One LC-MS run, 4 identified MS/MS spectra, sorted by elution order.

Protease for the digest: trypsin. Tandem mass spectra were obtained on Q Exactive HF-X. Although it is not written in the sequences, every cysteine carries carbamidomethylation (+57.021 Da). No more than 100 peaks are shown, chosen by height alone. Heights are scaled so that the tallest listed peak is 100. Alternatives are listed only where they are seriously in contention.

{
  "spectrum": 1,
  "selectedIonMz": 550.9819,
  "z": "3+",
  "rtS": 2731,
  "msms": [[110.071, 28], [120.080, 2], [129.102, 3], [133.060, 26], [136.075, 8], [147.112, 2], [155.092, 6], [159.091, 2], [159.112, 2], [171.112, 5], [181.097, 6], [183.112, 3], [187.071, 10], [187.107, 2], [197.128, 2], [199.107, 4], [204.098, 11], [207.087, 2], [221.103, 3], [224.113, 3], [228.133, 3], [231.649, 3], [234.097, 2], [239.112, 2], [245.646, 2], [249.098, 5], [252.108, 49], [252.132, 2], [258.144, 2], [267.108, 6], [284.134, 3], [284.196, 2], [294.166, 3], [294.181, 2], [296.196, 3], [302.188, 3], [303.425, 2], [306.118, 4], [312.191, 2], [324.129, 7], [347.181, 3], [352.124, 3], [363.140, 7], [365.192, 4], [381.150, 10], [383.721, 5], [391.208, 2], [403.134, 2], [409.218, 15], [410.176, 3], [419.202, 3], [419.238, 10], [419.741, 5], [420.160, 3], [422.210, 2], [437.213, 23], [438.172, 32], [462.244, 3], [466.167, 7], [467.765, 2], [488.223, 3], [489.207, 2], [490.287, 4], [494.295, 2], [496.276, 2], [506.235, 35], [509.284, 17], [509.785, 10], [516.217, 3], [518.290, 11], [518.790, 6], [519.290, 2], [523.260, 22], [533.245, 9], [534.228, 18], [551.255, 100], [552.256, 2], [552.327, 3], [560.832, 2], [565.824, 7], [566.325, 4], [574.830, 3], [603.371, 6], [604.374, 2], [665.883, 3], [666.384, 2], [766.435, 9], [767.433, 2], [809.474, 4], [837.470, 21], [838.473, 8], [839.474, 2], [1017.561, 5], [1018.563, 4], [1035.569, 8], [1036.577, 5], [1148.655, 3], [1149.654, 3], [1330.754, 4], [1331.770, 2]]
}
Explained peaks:
  133.060 y1
  204.098 y2
  294.166 b2
  490.287 b4
  245.646 b4^2
  603.371 b5
  302.188 b5^2
  766.435 b6
  383.721 b6^2
  837.470 b7
  419.238 b7^2
  467.765 b8^2
  1035.569 b9
  518.290 b9^2
  1148.655 b10
  574.830 b10^2
  187.071 y2-17
  187.107 b3-18^2
  1017.561 b9-18
  509.284 b9-18^2
  565.824 b10-18^2
  1330.754 b12-18
  665.883 b12-18^2
  809.474 a7
  258.144 int SVA
  294.181 int PTI-18
  312.191 int PTI
  110.071 imm(H)
  136.075 imm(Y)
  419.741 b7^2 M+1
  509.785 b9-18^2 M+1
  518.790 b9^2 M+1
  519.290 b9^2 M+2
  566.325 b10-18^2 M+1
  604.374 b5 M+1
  666.384 b12-18^2 M+1
  767.433 b6 M+1
  838.473 b7 M+1
  839.474 b7 M+2
  1018.563 b9-18 M+1
  1036.577 b9 M+1
  1149.654 b10 M+1
Putative peptide: RHPVLYAPTILSVAN, probability 0.99

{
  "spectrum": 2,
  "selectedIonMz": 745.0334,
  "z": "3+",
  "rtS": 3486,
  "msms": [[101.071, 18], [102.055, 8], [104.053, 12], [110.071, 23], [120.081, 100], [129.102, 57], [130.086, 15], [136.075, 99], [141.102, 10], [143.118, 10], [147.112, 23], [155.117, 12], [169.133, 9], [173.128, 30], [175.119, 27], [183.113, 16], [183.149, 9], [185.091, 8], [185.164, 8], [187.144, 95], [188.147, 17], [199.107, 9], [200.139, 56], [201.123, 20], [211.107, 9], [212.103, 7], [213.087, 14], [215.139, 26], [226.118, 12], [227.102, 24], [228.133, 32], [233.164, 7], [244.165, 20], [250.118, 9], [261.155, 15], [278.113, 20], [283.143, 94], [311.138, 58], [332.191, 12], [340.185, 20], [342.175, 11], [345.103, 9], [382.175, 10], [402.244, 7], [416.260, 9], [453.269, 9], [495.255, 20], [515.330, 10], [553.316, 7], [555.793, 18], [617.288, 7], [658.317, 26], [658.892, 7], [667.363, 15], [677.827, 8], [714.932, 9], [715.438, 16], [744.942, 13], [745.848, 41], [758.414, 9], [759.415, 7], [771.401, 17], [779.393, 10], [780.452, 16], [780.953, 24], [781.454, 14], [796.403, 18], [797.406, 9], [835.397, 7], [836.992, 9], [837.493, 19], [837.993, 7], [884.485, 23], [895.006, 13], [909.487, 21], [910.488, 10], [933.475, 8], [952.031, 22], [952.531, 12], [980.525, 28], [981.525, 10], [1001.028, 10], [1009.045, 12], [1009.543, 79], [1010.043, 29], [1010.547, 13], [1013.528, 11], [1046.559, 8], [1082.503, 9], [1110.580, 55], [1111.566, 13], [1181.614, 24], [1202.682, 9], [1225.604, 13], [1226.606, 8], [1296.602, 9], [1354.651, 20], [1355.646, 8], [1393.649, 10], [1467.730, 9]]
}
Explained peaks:
  175.119 y1
  416.260 y4
  553.316 y5
  667.363 y6
  796.403 y7
  909.487 y8
  980.525 y9
  1111.566 y10
  1225.604 y11
  1354.651 y12
  677.827 y12^2
  1467.730 y13
  228.133 b2
  342.175 b3
  211.107 b2-17
  200.139 a2
  102.055 imm(E)
  104.053 imm(M)
  110.071 imm(H)
  120.081 imm(F)
  136.075 imm(Y)
  797.406 y7 M+1
  910.488 y8 M+1
  981.525 y9 M+1
  1226.606 y11 M+1
  1355.646 y12 M+1
Putative peptide: NLNYNFLENMALENHGLAR, probability 0.99

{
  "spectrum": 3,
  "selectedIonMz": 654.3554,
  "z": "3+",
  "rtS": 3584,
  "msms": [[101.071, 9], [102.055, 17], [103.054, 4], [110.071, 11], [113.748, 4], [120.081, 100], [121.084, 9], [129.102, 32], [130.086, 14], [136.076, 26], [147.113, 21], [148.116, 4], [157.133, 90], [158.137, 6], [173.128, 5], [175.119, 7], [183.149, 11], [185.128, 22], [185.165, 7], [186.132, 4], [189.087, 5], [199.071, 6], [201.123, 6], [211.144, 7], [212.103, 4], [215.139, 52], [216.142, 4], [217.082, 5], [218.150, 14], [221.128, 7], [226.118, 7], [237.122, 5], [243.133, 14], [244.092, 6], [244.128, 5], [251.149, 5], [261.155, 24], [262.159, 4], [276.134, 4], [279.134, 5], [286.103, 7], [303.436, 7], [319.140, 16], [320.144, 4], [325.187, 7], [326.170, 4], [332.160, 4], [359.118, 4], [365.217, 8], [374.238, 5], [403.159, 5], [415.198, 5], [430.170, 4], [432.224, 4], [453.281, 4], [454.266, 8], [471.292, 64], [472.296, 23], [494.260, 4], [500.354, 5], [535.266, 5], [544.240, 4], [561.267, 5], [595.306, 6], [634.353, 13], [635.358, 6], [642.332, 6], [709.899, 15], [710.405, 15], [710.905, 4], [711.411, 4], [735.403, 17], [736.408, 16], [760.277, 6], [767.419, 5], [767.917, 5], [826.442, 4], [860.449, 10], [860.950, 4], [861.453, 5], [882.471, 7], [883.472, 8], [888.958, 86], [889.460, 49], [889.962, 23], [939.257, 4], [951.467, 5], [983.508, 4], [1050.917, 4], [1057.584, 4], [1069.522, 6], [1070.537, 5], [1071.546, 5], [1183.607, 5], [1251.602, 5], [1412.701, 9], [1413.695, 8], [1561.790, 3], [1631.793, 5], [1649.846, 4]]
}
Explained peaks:
  147.113 y1
  261.155 y2
  374.238 y3
  471.292 y4
  634.353 y5
  735.403 y6
  882.471 y7
  983.508 y8
  243.133 b2
  561.267 b5
  129.102 y1-18
  130.086 y1-17
  244.128 y2-17
  453.281 y4-18
  454.266 y4-17
  544.240 b5-17
  215.139 a2
  319.140 int NGF
  325.187 int PLN
  432.224 int NGFL
  102.055 imm(E)
  120.081 imm(F)
  136.076 imm(Y)
  121.084 imm(F) M+1
  148.116 y1 M+1
  216.142 a2 M+1
  262.159 y2 M+1
  320.144 int NGF M+1
  472.296 y4 M+1
  635.358 y5 M+1
  736.408 y6 M+1
  883.472 y7 M+1
Putative peptide: IENGFLSKSTFTYPLNK isolated at M+2, probability 0.85

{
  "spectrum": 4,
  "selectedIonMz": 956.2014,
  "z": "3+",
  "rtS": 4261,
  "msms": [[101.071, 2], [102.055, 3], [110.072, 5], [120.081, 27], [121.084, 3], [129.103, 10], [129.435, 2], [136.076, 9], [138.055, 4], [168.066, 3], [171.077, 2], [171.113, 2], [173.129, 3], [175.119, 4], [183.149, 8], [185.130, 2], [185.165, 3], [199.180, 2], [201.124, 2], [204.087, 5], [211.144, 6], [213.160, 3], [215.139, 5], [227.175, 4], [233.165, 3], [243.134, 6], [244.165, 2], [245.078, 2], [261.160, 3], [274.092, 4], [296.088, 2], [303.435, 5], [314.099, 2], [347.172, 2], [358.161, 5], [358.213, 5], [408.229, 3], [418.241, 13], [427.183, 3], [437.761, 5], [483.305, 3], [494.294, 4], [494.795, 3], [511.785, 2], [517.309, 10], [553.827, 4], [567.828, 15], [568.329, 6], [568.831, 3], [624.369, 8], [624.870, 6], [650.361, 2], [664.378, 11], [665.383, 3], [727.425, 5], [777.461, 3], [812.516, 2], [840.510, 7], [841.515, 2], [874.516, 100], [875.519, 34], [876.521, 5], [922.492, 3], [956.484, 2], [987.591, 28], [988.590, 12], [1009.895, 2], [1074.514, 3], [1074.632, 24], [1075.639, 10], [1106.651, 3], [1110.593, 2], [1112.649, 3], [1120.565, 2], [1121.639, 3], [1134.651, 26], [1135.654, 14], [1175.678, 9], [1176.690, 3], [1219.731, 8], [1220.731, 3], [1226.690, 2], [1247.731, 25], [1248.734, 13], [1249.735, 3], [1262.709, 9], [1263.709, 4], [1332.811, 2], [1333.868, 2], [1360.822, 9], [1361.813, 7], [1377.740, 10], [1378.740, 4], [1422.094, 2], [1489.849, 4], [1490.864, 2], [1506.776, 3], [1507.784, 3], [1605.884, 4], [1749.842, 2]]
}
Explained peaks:
  175.119 y1
  418.241 y4
  517.309 y5
  664.378 y6
  777.461 y7
  874.516 y8
  437.761 y8^2
  1074.632 y10
  1175.678 y11
  1262.709 y12
  1377.740 y13
  1506.776 y14
  213.160 b2
  483.305 b4
  727.425 b6
  840.510 b7
  494.294 b8^2
  1134.651 b9
  567.828 b9^2
  1247.731 b10
  624.369 b10^2
  1360.822 b11
  1489.849 b12
  185.165 a2
  812.516 a7
  1106.651 a9
  1219.731 a10
  173.129 int SL-28
  183.149 int LP-28
  199.180 int IL-28
  201.124 int SL
  211.144 int LP
  215.139 int LE-28
  227.175 int IL
  233.165 int FL-28
  243.134 int LE
  245.078 int ED
  261.160 int FL
  358.161 int LED
  358.213 int PFL
  408.229 int FLF
  102.055 imm(E)
  120.081 imm(F)
  121.084 imm(F) M+1
  494.795 b8^2 M+1
  568.329 b9^2 M+1
  568.831 b9^2 M+2
  624.870 b10^2 M+1
  665.383 y6 M+1
  841.515 b7 M+1
  875.519 y8 M+1
  876.521 y8 M+2
  1075.639 y10 M+1
  1135.654 b9 M+1
  1176.690 y11 M+1
  1220.731 a10 M+1
  1248.734 b10 M+1
  1249.735 b10 M+2
  1263.709 y12 M+1
  1378.740 y13 M+1
  1490.864 b12 M+1
  1507.784 y14 M+1
Putative peptide: IVNRPFLFFILEDSTSLPLFVGSVR, probability 0.99